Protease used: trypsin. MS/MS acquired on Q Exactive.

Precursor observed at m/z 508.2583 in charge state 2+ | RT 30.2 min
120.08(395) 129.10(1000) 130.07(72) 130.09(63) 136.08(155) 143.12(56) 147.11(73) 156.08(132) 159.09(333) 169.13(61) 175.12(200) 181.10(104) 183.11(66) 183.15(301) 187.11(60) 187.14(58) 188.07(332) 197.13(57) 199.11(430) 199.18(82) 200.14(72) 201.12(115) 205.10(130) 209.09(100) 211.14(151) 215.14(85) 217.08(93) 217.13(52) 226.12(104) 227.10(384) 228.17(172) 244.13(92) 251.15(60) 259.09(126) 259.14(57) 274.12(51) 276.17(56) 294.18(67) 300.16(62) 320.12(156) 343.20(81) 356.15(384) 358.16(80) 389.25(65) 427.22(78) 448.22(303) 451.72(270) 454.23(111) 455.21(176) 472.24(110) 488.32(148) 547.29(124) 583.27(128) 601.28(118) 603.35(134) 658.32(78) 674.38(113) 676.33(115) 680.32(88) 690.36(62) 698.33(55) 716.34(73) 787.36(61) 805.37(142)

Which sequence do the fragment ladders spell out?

Precursor at m/z 508.2583 and 2+, hence neutral mass 1014.502 Da.

y ladder, read from the C-terminal end, beginning with water plus a proton (19.018):
y1 205.10: +186.08 = W
y2 320.12: +115.02 = D
y3 448.22: +128.10 = K
y4 547.29: +99.07 = V
y5 676.33: +129.04 = E
y6 805.37: +129.04 = E
From the end of the y ladder to the whole peptide (MH+): 210.14 = perhaps L/I + P (order unknown)

These singly charged ions give only part of the sequence: (210.14 Da)EEVKDW.

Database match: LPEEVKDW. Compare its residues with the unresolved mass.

LP weighs 210.137, for the gap of 210.14.
The whole peptide comes to 1014.502 Da, against 1014.502 measured.

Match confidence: 99%
Peak assignments: immonium W 159.09; a2 183.15; y1 205.10; b2 211.14; y2 320.12; VKD internal 343.20; PEE internal 356.15; EEV internal 358.16; y3 448.22; y7(2+) 451.72; PEEV internal 455.21; EVKD internal 472.24; y4 547.29; y5-H2O 658.32; y5 676.33; PEEVKD internal 698.33; y6-H2O 787.36; y6 805.37